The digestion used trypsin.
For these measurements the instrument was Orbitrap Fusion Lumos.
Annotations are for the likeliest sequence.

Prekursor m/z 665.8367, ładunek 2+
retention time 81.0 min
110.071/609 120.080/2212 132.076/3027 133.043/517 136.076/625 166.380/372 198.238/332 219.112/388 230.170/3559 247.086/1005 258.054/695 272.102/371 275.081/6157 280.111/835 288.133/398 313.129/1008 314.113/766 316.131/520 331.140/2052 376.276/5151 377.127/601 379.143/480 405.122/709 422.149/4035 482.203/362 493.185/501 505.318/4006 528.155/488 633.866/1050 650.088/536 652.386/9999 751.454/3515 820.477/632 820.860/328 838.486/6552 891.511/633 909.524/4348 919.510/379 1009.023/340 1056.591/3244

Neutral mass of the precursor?
M = (m/z − 1.00728) × 2 = 1329.659 Da.

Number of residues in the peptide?
Residues: 9.

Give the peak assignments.
y1 +K(+229.16) 376.276
y2 +E 505.318
y3 +F 652.386
y4 +V 751.454
y5 +S 838.486
y6 +A 909.524
y7 +F 1056.591
b2 +NC(+57.02) 275.081
b3 +F 422.149
b4 +A 493.185
y5-H2O 820.477
y6-H2O 891.511
b2-NH3 258.054
b3-NH3 405.122
a2 247.086
internal FA 219.112
internal C(+57.02)FA 379.143
immonium F 120.080
immonium C(cam) 133.043
intact tag 230.170

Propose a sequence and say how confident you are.
#1 NC(+57.02)FASVFEK(+229.16) | 99%

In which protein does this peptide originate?
Arp2/3 complex 34 kDa subunit (ARPC2, A0ABI7YXA9), residues 119 to 127.

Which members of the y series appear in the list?
y1, y2, y3, y4, y5, y6 and y7.